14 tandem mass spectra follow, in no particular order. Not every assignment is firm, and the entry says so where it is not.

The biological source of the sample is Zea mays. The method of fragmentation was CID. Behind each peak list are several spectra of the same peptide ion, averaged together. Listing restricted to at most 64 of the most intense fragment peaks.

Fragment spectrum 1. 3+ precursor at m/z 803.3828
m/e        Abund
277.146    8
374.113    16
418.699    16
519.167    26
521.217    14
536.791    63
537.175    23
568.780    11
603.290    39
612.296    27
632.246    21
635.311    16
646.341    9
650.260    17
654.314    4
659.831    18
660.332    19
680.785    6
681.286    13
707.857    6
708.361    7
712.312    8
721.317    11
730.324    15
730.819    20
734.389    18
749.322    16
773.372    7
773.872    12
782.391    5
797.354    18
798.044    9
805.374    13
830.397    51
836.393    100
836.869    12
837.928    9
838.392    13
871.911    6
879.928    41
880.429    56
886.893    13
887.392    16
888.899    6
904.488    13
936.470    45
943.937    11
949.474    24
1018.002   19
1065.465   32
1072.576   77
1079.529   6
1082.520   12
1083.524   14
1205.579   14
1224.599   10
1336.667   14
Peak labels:
277.146 → internal-YL
374.113 → b3
418.699 → y6++
519.167 → b4-H2O
521.217 → internal-DEYL
537.175 → b4
632.246 → b5-H2O
635.311 → y10-NH3++
650.260 → b5
680.785 → b11++
707.857 → y11++
708.361 → y11++ isotope
730.324 → b12++
730.819 → b12++ isotope
749.322 → b6
773.372 → y12++
773.872 → y12++ isotope
830.397 → y13++
836.393 → y6
879.928 → y14++
880.429 → y14++ isotope
936.470 → y15++
949.474 → y7
1018.002 → y16++
1082.520 → y17++
Peptide call: EDEYLVNMQHTVIPSWYQR - confident

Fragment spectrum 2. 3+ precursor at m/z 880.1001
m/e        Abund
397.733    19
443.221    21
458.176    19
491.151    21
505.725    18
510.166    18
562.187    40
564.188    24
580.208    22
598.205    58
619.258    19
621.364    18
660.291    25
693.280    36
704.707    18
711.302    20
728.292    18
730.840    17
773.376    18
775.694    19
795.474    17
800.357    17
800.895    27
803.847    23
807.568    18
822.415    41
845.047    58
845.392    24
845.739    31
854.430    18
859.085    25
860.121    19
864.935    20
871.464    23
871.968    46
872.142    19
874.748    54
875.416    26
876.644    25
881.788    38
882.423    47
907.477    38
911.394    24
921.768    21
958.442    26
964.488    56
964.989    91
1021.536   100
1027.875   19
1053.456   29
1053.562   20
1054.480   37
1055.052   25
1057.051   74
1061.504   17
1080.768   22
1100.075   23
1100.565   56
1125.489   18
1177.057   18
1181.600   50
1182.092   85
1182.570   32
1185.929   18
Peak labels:
397.733 → y8++
580.208 → b5-H2O
598.205 → b5
693.280 → b6-H2O
711.302 → b6
871.464 → y17++
871.968 → y17++ isotope
964.488 → y19++
964.989 → y19++ isotope
1100.075 → y22++
1100.565 → y22++ isotope
1181.600 → y23++
1182.092 → y23++ isotope
Peptide call: EM(ox)YSALN(deam)AVSGHYISFGPTAPIPAK - probable

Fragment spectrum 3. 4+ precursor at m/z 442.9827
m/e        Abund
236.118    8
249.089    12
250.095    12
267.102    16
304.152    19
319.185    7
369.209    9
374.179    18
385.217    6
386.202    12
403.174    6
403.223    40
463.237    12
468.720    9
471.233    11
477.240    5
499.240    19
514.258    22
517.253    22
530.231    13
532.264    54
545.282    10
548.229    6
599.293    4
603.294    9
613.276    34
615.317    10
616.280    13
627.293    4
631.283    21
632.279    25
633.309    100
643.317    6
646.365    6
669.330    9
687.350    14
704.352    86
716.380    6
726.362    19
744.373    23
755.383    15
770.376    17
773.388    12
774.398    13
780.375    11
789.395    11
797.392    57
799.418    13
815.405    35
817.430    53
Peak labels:
249.089 → b2-H2O
267.102 → b2
304.152 → y2
385.217 → y3-H2O
386.202 → y3-NH3
403.223 → y3
499.240 → b4-H2O
514.258 → y4-H2O
517.253 → b4
532.264 → y4
603.294 → a5
613.276 → b5-H2O
616.280 → y5-NH3
631.283 → b5
633.309 → y5
704.352 → y6
716.380 → a6
726.362 → b6-H2O
744.373 → b6
797.392 → b7-H2O
799.418 → y7-H2O
815.405 → b7
817.430 → y7
Peptide call: EHLHNLAHLATEVER - confident

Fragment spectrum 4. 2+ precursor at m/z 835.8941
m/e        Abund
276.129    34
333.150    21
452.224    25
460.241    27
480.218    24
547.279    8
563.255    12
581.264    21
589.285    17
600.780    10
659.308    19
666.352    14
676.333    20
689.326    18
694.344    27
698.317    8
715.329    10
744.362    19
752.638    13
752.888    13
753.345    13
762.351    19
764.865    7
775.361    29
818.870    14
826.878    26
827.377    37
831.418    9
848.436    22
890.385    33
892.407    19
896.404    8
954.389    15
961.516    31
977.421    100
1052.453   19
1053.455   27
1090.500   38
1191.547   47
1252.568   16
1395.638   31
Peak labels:
276.129 → b2
333.150 → b3
452.224 → a4
460.241 → y4
480.218 → b4
563.255 → b5-H2O
581.264 → b5
589.285 → y5
666.352 → a6
676.333 → b6-H2O
689.326 → y12-H2O++
694.344 → b6
698.317 → y12++
753.345 → y13-H2O++
762.351 → y13++
775.361 → y6
826.878 → precursor-H2O++
827.377 → precursor-NH3++
890.385 → y7
896.404 → b8
977.421 → y8
1090.500 → y9
1191.547 → y10
1395.638 → y12
Peptide call: FQGFTISDWEGIDR - confident

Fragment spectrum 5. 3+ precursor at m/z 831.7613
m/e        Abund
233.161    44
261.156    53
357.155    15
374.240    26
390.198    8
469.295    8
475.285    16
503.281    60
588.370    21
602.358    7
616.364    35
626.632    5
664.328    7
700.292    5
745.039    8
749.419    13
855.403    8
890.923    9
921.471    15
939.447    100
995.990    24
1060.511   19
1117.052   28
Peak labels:
233.161 → a2
261.156 → b2
357.155 → internal-PAGM
374.240 → b3
469.295 → internal-LLEL
475.285 → a4
503.281 → b4
588.370 → a5
602.358 → y6
616.364 → b5
745.039 → y21+++
749.419 → y7
855.403 → y16++
890.923 → y17++
921.471 → y9
939.447 → y18++
995.990 → b18++
1060.511 → y20++
1117.052 → y21++
Peptide call: FLLELPAGMLDDEKGDFVGTAVR - probable

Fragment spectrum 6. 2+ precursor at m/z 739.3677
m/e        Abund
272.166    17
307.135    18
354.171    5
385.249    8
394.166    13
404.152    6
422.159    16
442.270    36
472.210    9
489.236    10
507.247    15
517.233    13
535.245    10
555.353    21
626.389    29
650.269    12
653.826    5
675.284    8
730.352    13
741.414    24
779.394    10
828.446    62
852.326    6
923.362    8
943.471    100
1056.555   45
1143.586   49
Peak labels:
272.166 → y2
385.249 → y3
394.166 → a5
404.152 → b5-H2O
422.159 → b5
442.270 → y4
507.247 → a6
517.233 → b6-H2O
535.245 → b6
555.353 → y5
626.389 → y6
650.269 → b7
653.826 → y12++
730.352 → precursor-H2O++
741.414 → y7
828.446 → y8
852.326 → b9
923.362 → b10
943.471 → y9
1056.555 → y10
1143.586 → y11
Peptide call: GGGYSLDSDAIGLPR - confident

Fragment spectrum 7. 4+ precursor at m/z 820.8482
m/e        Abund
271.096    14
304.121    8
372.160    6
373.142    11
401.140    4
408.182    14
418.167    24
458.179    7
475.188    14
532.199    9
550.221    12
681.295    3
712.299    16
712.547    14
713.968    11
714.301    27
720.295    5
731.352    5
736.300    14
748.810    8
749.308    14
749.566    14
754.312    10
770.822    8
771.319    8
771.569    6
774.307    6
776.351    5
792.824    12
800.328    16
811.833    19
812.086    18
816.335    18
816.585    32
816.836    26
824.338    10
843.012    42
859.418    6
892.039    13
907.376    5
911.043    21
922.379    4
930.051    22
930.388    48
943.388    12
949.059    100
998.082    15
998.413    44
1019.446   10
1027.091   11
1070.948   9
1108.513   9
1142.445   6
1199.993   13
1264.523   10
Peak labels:
271.096 → b4-H2O
418.167 → b5-H2O
475.188 → b6-H2O
532.199 → b7-H2O
550.221 → b7
713.968 → y18+++
714.301 → y18+++ isotope
731.352 → y6
736.300 → b9-H2O
754.312 → b9
800.328 → y21+++
816.335 → precursor-H2O++++
816.585 → precursor-NH3++++
816.836 → precursor-NH3++++ isotope
824.338 → b19-H2O++
843.012 → y23+++
859.418 → y8
892.039 → y24+++
911.043 → y25+++
930.051 → y26+++
930.388 → y26+++ isotope
949.059 → y27+++
998.082 → y28+++
998.413 → y28+++ isotope
1019.446 → y9
1027.091 → y29+++
1199.993 → y21++
Peptide call: GGSSFGGGFGAGSDVRPGDWYC(cam)SC(cam)GAHNFASR - probable

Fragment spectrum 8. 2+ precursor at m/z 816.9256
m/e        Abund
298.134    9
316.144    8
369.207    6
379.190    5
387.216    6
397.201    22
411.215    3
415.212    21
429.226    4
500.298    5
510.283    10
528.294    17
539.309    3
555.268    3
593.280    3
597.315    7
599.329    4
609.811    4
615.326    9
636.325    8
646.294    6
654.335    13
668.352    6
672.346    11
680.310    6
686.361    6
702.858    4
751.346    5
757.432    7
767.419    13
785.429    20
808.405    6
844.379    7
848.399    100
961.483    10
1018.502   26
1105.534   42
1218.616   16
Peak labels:
298.134 → b3-H2O
316.144 → b3
369.207 → internal-LPAS
387.216 → a4
397.201 → b4-H2O
415.212 → b4
500.298 → a5
510.283 → b5-H2O
528.294 → b5
593.280 → y5
597.315 → b6-H2O
609.811 → y12++
615.326 → b6
654.335 → b7-H2O
672.346 → b7
680.310 → y6
702.858 → y14++
751.346 → y7
757.432 → a8
767.419 → b8-H2O
785.429 → b8
808.405 → precursor-NH3++
848.399 → y8
961.483 → y9
1018.502 → y10
1105.534 → y11
1218.616 → y12
Peptide call: EVSVISGLPASTSTER - confident

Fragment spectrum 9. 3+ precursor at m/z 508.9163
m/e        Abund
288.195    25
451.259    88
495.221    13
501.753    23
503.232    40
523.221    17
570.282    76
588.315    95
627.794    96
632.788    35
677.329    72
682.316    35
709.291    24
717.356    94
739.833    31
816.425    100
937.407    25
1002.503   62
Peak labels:
288.195 → y2
451.259 → y3
495.221 → a5
501.753 → y7++
503.232 → precursor-NH3+++
523.221 → b5
570.282 → y8++
588.315 → y4
627.794 → y9++
677.329 → y10++
709.291 → b6
717.356 → y5
816.425 → y6
937.407 → b8
1002.503 → y7
Peptide call: GNVDHWVEHYLR - confident

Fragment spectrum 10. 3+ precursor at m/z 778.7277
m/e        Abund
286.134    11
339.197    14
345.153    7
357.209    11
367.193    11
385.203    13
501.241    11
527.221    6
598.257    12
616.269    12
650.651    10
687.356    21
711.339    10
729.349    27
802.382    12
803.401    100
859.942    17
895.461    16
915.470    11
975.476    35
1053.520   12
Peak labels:
286.134 → b3
345.153 → internal-C(cam)AI
357.209 → a4
367.193 → b4-H2O
385.203 → b4
527.221 → b5-H2O
598.257 → b6-H2O
616.269 → b6
687.356 → y6
711.339 → b7-H2O
729.349 → b7
802.382 → y7
803.401 → y14++
859.942 → y15++
895.461 → y16++
915.470 → y8
975.476 → y17++
1053.520 → y19++
Peptide call: EVGVC(cam)AIPPSVFYLDPEEGKK - probable

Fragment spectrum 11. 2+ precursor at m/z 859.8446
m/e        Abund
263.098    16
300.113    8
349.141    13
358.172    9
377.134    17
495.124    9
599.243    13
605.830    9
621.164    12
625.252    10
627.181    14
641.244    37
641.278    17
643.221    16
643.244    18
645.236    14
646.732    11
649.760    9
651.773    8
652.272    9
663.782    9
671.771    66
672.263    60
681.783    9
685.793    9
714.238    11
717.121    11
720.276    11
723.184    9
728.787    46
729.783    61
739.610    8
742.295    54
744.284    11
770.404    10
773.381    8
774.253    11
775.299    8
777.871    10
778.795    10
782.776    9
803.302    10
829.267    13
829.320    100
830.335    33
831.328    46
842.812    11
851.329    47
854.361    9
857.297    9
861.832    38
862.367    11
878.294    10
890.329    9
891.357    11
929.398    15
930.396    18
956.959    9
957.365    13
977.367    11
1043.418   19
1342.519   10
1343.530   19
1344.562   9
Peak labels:
263.098 → b2
300.113 → internal-PSD
349.141 → a3
377.134 → b3
641.244 → y5
671.771 → y12++
672.263 → y12++ isotope
720.276 → y13-NH3++
728.787 → y13++
742.295 → y6
774.253 → b7-NH3
829.320 → y7
830.335 → y7 isotope
851.329 → precursor-NH3++
890.329 → b8
977.367 → b9
1043.418 → y9
1342.519 → y12
Peptide call: FDNPSDDVSTGMM(ox)MR - unlikely; else FDNPSDDVSTGM(ox)MMR - unlikely; else FDNPSDDVSTGMMM(ox)R - unlikely

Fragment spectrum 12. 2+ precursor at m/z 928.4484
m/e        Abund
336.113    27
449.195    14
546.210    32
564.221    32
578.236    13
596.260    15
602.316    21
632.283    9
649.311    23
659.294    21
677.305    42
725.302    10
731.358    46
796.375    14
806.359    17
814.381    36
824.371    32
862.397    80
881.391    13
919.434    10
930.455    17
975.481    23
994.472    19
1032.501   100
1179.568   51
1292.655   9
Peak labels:
336.113 → internal-YGD
449.195 → b4
546.210 → b5-H2O
564.221 → b5
602.316 → y5
649.311 → a6
659.294 → b6-H2O
677.305 → b6
731.358 → y6
796.375 → a7
806.359 → b7-H2O
814.381 → y14++
824.371 → b7
862.397 → y7
881.391 → b8
919.434 → precursor-H2O++
975.481 → y8
994.472 → b9
1032.501 → y9
1179.568 → y10
1292.655 → y11
Peptide call: EVYGDLFGLMENELAR - confident

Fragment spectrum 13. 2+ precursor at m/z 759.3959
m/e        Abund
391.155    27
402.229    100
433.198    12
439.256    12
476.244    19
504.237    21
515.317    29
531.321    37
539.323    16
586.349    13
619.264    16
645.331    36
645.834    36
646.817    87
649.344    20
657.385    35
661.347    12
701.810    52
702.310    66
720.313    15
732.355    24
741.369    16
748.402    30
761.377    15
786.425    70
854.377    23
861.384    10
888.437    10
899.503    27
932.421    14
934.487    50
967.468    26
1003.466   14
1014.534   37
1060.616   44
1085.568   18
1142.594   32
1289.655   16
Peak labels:
391.155 → internal-FGAD
402.229 → y4
433.198 → b4
476.244 → a5
504.237 → b5
515.317 → y5
586.349 → y6
619.264 → b6
645.331 → y13++
645.834 → y13++ isotope
657.385 → y7
732.355 → b7
786.425 → y8
861.384 → b8
899.503 → y9
932.421 → b9
1003.466 → b10
1014.534 → y10
1085.568 → y11
1142.594 → y12
1289.655 → y13
Peptide call: EVFGADIEAAIPASK - confident

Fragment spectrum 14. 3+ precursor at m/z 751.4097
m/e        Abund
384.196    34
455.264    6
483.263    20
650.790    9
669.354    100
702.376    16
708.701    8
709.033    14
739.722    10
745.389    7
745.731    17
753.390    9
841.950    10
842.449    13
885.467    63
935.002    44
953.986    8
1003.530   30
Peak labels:
384.196 → b3
455.264 → a4
483.263 → b4
669.354 → y19+++
702.376 → y20+++
745.389 → precursor-H2O+++
745.731 → precursor-NH3+++
753.390 → b14-H2O++
841.950 → y16++
842.449 → y16++ isotope
885.467 → y17++
935.002 → y18++
1003.530 → y19++
Peptide call: FVHVSSAGVTRPERPGLDLSK - possible